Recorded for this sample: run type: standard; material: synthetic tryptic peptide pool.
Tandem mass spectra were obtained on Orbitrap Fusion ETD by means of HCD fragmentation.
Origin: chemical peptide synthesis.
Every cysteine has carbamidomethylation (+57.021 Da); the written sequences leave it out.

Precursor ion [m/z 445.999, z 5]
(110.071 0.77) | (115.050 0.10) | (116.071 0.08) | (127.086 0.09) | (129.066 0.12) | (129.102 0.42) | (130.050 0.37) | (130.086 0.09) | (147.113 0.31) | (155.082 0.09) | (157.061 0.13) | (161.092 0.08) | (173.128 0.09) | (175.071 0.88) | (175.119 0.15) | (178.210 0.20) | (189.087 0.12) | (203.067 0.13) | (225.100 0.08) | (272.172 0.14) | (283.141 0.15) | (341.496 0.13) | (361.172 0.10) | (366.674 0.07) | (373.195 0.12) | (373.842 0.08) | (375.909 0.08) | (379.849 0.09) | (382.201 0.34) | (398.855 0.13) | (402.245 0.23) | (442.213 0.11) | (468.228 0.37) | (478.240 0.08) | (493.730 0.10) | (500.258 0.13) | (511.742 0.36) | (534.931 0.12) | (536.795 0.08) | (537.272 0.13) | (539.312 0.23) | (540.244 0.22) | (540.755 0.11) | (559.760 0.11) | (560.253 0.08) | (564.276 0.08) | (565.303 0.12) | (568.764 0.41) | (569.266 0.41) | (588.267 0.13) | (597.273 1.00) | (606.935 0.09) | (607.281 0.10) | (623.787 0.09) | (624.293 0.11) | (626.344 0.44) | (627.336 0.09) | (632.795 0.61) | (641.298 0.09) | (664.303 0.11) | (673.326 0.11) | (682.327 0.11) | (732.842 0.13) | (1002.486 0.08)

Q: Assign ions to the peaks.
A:
110.071  H immonium
115.050  internal-GG
129.066  internal-AG
161.092  internal-ST-CO
175.071  a2
175.119  y1
189.087  internal-ST
203.067  b2
225.100  internal-SH
341.496  y9 3+
373.195  y6-H2O 2+
382.201  y6 2+
402.245  y3
468.228  y8 2+
511.742  y9 2+
539.312  y4
559.760  y11-H2O 2+
560.253  y11-NH3 2+
568.764  y11 2+
569.266  y11 2+ 13C
588.267  y12-H2O 2+
597.273  y12 2+
623.787  y13-H2O 2+
624.293  y13-H2O 2+ 13C
626.344  y5
632.795  y13 2+
673.326  y14-H2O 2+
682.327  y14 2+
732.842  y15 2+

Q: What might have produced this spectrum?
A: DSSTM(+15.99)SHTVAGGGSGDHSHQVR
Conf.: firm, 99%

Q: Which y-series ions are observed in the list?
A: y1, y3, y4, y5, y6, y8, y9, y11, y12, y13, y14 and y15.

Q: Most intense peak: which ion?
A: m/z 597.273 corresponds to y12 2+, i.e. the last 12 residues (GGGSGDHSHQVR), charge 2+.